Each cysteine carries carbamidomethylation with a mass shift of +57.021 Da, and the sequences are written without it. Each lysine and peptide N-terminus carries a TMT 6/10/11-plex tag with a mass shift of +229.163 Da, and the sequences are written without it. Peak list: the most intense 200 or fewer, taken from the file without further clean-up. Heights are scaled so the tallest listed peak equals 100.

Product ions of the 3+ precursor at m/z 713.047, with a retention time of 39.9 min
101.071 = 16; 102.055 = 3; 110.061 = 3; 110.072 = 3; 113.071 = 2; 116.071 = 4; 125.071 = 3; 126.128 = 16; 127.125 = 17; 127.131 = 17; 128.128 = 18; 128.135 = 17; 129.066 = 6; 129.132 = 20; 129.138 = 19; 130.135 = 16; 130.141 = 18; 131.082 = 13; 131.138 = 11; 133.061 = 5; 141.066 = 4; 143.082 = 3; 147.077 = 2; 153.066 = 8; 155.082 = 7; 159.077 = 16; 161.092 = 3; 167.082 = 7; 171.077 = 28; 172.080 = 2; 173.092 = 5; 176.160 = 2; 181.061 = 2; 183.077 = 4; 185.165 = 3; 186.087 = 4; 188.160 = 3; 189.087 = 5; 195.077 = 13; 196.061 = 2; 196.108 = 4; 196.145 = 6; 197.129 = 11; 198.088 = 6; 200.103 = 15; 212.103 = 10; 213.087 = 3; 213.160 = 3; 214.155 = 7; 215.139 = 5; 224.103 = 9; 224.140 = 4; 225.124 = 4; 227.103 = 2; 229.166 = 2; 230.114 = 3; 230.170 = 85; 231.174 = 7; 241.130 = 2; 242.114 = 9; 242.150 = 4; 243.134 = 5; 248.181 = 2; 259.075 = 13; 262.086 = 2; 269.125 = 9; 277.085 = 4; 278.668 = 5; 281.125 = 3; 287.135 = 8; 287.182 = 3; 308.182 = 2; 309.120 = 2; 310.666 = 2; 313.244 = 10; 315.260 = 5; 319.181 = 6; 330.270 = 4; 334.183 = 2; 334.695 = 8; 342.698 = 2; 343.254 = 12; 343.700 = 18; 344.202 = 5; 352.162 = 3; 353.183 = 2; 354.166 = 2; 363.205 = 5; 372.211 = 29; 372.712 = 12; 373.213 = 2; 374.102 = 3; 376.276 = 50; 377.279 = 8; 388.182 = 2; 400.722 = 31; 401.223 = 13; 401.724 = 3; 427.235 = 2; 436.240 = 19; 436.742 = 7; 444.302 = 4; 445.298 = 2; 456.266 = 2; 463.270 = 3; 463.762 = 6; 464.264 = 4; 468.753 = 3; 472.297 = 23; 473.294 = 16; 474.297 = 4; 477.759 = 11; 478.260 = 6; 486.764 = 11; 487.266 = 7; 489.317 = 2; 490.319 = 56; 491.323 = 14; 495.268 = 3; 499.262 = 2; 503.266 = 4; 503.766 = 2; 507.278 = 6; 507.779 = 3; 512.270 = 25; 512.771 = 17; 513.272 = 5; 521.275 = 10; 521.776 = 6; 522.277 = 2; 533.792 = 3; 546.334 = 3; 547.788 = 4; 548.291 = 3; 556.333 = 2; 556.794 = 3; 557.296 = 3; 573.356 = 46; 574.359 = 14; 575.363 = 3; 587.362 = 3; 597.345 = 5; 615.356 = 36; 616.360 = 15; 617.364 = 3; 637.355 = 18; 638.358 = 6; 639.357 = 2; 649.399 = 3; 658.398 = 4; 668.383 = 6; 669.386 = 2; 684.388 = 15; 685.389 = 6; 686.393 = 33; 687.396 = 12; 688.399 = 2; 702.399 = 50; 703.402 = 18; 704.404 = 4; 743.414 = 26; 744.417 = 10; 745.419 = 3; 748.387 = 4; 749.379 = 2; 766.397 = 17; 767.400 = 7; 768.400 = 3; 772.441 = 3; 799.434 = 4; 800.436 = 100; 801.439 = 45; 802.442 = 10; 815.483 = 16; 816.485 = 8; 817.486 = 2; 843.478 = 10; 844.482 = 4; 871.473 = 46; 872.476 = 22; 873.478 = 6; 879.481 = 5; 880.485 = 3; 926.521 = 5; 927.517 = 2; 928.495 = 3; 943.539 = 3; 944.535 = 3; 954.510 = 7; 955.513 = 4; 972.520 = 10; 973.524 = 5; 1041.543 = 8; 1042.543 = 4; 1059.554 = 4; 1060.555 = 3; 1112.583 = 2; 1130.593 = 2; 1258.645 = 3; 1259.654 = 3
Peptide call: LEE[+14.0157]AGGATSAQIEM[+15.9949]NK (prob. 90%)
Theoretical neutral mass: 2136.1138 Da | Matched intensity: 72% | Bonds covered: 15 of 15 | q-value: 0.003 | Order taken from the database: none
Fragment annotation: {"800.44": "b6", "230.17": "cleaved tag", "490.32": "y2", "702.40": "y4-CH4SO", "376.28": "y1", "573.36": "y3-CH4SO", "871.47": "b7", "801.44": "b6 M+1", "615.36": "b3", "686.39": "b4", "171.08": "TS-H2O internal", "743.41": "b5", "472.30": "b2", "872.48": "b7 M+1", "129.13": "reporter ion", "129.14": "reporter ion", "130.14": "reporter ion", "128.13": "reporter ion", "703.40": "y4-CH4SO M+1", "637.36": "y3", "127.13": "reporter ion", "127.13": "reporter ion", "128.14": "reporter ion", "766.40": "y4", "130.14": "reporter ion", "159.08": "SA internal", "473.29": "y2-NH3", "815.48": "y5-CH4SO", "126.13": "reporter ion", "101.07": "immonium Q", "200.10": "AQ internal", "616.36": "b3 M+1", "491.32": "y2 M+1", "574.36": "y3-CH4SO M+1", "131.08": "SA-CO internal", "259.08": "EM[+15.9949]-H2O internal", "343.25": "b1", "687.40": "b4 M+1", "131.14": "reporter ion", "744.42": "b5 M+1", "843.48": "a7", "212.10": "GAT-H2O internal", "802.44": "b6 M+2", "972.52": "b8", "269.13": "SAQ-H2O internal", "816.49": "y5-CH4SO M+1", "377.28": "y1 M+1", "1041.54": "b9-H2O", "287.14": "SAQ internal", "954.51": "b8-H2O", "231.17": "cleaved tag M+1", "767.40": "y4 M+1", "214.16": "QI-CO internal", "155.08": "AT-H2O internal", "668.38": "b4-H2O", "638.36": "y3 M+1", "319.18": "y3++", "873.48": "b7 M+2", "129.07": "AG internal", "879.48": "y5", "215.14": "IE-CO internal", "173.09": "AT internal", "189.09": "TS internal", "597.35": "b3-H2O", "315.26": "a1", "243.13": "IE internal", "973.52": "b8 M+1", "704.40": "y4-CH4SO M+2", "844.48": "a7 M+1", "225.12": "IE-H2O internal", "1042.54": "b9-H2O M+1", "658.40": "a4", "474.30": "y2-NH3 M+1", "955.51": "b8-H2O M+1", "748.39": "y4-H2O", "141.07": "SA-H2O internal", "242.15": "QI internal", "277.09": "EM[+15.9949] internal", "186.09": "AGG internal", "444.30": "a2", "1059.55": "b9", "287.18": "y3-CH4SO++", "1258.65": "b11", "495.27": "y6-H2O++", "587.36": "a3", "161.09": "TS-CO internal", "230.11": "GAT internal", "102.06": "immonium E", "617.36": "b3 M+2", "1259.65": "b11 M+1", "575.36": "y3-CH4SO M+2", "772.44": "a6", "745.42": "b5 M+2", "880.49": "y5 M+1", "943.54": "y6-CH4SO", "768.40": "y4 M+2", "1060.56": "b9 M+1", "1130.59": "b10", "310.67": "y3-NH3++", "688.40": "b4 M+2", "669.39": "b4-H2O M+1", "1112.58": "b10-H2O", "639.36": "y3 M+2", "172.08": "TS-H2O internal M+1", "388.18": "TSAQ internal", "817.49": "y5-CH4SO M+2", "262.09": "M[+15.9949]N internal"}

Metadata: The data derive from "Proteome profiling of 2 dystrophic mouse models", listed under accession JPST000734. Biological source: Mus musculus. Recorded for this sample: strain: C57BL/6 background; material: tibialis anterior muscle; health: mixed: healthy and Duchenne muscular dystrophy models; multiplexed genotypes: wild type, mdx, mdx52 (3 mice each); fraction: IEF fraction 48. Protein cleavage by trypsin. For these measurements the instrument was Q Exactive and fragmentation was done by HCD.